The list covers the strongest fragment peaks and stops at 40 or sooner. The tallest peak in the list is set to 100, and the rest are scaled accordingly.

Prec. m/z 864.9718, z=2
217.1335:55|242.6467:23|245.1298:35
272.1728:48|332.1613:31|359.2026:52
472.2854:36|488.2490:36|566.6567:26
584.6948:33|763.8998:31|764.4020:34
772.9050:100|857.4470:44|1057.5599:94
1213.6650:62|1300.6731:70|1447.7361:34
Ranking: {"LAPFSGVK[+72.0211]QEQLSPR": "leaning"}
What each peak is: internal PF-CO = 217.13, internal PF = 245.13, y2 = 272.17, internal PFS = 332.16, y3 = 359.20, y4 = 472.29, internal PFSGV = 488.25, y13-H2O²⁺ = 763.90, y13-NH3²⁺ = 764.40, y13²⁺ = 772.91, y7 = 857.45, y8 = 1057.56, y10 = 1213.67, y11 = 1300.67, y12 = 1447.74

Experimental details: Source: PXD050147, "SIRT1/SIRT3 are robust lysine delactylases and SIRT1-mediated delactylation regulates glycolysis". Sample origin: Homo sapiens. Conditions of this sample: strain: HepG2; material: cells; health: hepatoblastoma; genotype: SIRT1 knockout; extract: lysine lactylation peptide enrichment (pan anti-Kla). The proteins had been digested by trypsin. Note that the data were acquired on Q Exactive HF with HCD fragmentation.